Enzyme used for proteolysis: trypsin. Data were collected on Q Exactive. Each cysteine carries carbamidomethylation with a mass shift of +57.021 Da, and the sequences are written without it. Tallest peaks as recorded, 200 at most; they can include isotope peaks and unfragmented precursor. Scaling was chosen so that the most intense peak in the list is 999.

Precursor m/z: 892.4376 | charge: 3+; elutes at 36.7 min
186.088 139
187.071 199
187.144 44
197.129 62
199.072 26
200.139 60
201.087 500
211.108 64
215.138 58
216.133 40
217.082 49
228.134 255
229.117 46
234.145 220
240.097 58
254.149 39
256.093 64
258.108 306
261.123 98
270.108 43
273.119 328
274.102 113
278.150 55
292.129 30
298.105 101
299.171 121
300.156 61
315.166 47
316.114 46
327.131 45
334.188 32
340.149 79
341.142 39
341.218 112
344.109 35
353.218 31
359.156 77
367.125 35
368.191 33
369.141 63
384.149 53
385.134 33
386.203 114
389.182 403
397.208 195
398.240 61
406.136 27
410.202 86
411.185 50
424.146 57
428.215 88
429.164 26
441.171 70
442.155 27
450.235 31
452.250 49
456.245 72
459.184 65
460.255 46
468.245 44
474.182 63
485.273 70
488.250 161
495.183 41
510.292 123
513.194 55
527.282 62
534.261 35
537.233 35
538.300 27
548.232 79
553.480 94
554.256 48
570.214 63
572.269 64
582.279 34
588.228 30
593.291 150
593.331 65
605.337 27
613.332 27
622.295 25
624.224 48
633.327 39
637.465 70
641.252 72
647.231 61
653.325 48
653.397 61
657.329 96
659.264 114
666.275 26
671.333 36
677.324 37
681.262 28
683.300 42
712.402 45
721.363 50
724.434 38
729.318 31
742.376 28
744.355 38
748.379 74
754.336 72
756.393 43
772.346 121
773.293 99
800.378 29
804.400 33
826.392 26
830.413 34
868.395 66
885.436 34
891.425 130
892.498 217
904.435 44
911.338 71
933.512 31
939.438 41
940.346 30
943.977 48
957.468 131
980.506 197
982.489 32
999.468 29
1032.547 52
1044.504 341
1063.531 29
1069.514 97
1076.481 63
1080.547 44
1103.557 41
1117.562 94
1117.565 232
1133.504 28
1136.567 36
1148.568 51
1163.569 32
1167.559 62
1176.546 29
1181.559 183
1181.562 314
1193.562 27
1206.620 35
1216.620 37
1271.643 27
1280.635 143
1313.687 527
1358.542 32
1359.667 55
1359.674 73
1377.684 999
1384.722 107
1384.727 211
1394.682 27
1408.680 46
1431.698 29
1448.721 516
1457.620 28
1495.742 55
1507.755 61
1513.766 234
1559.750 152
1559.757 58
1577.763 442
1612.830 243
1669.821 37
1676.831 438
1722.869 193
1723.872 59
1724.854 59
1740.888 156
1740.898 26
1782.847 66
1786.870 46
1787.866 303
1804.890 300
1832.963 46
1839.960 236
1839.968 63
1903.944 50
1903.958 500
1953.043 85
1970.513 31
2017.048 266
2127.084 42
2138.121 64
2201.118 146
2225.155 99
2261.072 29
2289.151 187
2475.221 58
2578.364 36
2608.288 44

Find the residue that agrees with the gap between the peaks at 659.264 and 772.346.
A gap of 113.082 fits leucine or isoleucine (L/I), residue mass 113.084.

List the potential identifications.
AEGESGQIVQVEAPVHSSNVM[+15.9949]LYSK - confident, 99%

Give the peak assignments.
186.088 -> int(GQ); 187.071 -> int(EG); 197.129 -> int(PV); 199.072 -> int(ES-H2O); 200.139 -> int(VQ-CO); 201.087 -> b2; 211.108 -> int(VE-H2O); 216.133 -> y2-H2O; 217.082 -> int(ES); 228.134 -> int(VQ); 229.117 -> int(VE); 234.145 -> y2; 240.097 -> b3-H2O; 256.093 -> int(GES-H2O); 258.108 -> b3; 273.119 -> int(SGQ); 274.102 -> int(GES); 298.105 -> int(EGE-H2O); 299.171 -> int(GQI); 300.156 -> int(VEA); 316.114 -> int(EGE); 334.188 -> int(PVH); 341.218 -> int(QIV); 369.141 -> b4-H2O; 386.203 -> int(SGQI); 397.208 -> y3; 398.240 -> int(GQIV); 428.215 -> int(QVEA); 456.245 -> int(VQVE); 474.182 -> b5; 510.292 -> y4; 513.194 -> b6-H2O; 582.279 -> y10-H2O^2; 593.331 -> y5-CH4SO; 622.295 -> int(PVHSSN); 641.252 -> b7-H2O; 657.329 -> y5; 659.264 -> b7; 744.355 -> a8; 754.336 -> b8-H2O; 756.393 -> y6; 772.346 -> b8; 830.413 -> y15-NH3^2; 943.977 -> y17-NH3^2; 957.468 -> y8; 980.506 -> y9-CH4SO; 999.468 -> b10; 1044.504 -> y9; 1117.565 -> y10-CH4SO; 1136.567 -> y21-NH3^2; 1181.562 -> y10; 1280.635 -> y11; 1313.687 -> y12-CH4SO; 1359.674 -> y12-H2O; 1377.684 -> y12; 1384.722 -> y13-CH4SO; 1431.698 -> y13-NH3; 1448.721 -> y13; 1513.766 -> y14-CH4SO; 1559.750 -> y14-H2O; 1577.763 -> y14; 1612.830 -> y15-CH4SO; 1676.831 -> y15; 1740.888 -> y16-CH4SO; 1786.870 -> y16-H2O; 1787.866 -> b18-H2O; 1804.890 -> y16; 1839.960 -> y17-CH4SO; 1903.958 -> y17; 1953.043 -> y18-CH4SO; 2017.048 -> y18; 2127.084 -> y19-H2O; 2138.121 -> y20-CH4SO; 2225.155 -> y21-CH4SO; 2261.072 -> b22-H2O; 2289.151 -> y21; 2475.221 -> y23

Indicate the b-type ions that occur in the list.
b2, b3, b5, b7, b8 and b10.

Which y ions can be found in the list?
y2, y3, y4, y5, y6, y8, y9, y10, y11, y12, y13, y14, y15, y16, y17, y18, y21 and y23.

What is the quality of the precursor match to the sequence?
The mass error is 0.0 ppm, as the calculated m/z is 892.4376.

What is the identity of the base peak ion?
The peak at m/z 1377.684 is y12: the last 12 residues (PVHSSNVMLYSK), charge 1+.